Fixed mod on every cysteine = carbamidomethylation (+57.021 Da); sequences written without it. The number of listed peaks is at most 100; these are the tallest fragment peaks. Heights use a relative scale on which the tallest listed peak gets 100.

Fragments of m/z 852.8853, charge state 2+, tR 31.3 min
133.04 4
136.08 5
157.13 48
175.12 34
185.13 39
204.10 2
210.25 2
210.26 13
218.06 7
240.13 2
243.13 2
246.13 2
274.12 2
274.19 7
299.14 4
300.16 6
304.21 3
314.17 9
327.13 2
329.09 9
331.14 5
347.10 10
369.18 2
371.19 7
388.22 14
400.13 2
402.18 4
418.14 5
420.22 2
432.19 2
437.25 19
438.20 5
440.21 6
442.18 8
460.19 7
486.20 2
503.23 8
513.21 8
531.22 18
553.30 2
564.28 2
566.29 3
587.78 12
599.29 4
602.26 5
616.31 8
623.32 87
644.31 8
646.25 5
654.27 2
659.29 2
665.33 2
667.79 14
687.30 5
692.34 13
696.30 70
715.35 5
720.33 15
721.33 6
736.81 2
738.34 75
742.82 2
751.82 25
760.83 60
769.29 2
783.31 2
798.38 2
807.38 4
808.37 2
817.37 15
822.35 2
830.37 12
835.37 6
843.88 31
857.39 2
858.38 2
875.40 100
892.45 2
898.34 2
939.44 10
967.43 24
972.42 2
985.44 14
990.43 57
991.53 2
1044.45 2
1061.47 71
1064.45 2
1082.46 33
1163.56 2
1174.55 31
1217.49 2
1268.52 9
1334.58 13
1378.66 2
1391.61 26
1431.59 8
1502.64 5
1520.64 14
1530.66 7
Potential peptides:
#1 ALEGCLADHN(+0.98)GEYVR (0.99)
Calculated mass: 1703.7573 Da | Mass error: -0.8 ppm | Cleavages seen: 14 of 14 | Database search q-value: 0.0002
Fragment assignments:
875.40: y7
623.32: y5
738.34: y6
1061.47: y9
696.30: y12(2+)
760.83: y13(2+)
990.43: y8
157.13: a2
185.13: b2
175.12: y1
1082.46: b10
1174.55: y10
843.88: prec-H2O(2+)
1391.61: y12
751.82: y13-H2O(2+)
967.43: b9
437.25: y3
531.22: b5
817.37: y14(2+)
720.33: y6-H2O
667.79: y11(2+)
1520.64: y13
1334.58: y11
830.37: b8
587.78: y10(2+)
347.10: int EGC
939.44: a9
314.17: b3
1268.52: b12
329.09: int EGC-H2O
1431.59: b13
616.31: a6
644.31: b6
513.21: b5-H2O
503.23: a5
460.19: int LEGC
1530.66: b14
371.19: b4
218.06: int GC
274.19: y2
300.16: int LEG
331.14: int GCL
438.20: y7(2+)
715.35: b7
1502.64: y13-H2O
136.08: imm(Y)
687.30: y12-H2O(2+)
133.04: imm(C(cam))
402.18: int GCLA
566.29: y4
858.38: y7-NH3
808.37: y14-H2O(2+)
1044.45: y9-NH3
857.39: y7-H2O
1064.45: b10-H2O
972.42: y8-H2O
420.22: y3-NH3
274.12: int CL
243.13: int LE
246.13: int CL-CO

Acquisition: Material from Synechocystis sp. PCC 6803 substr. GT-I was analysed. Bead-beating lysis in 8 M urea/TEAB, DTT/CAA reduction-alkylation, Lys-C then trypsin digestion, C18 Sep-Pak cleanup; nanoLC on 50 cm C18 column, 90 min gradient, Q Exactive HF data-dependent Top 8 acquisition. The sample: strain: PCC 6803 substrain GT-I; material: cells; medium: BG-11; setting: turbidostat photobioreactor, artificial day-night light regime, 7% CO2. The protease here was trypsin. These are HCD spectra acquired on Q Exactive HF.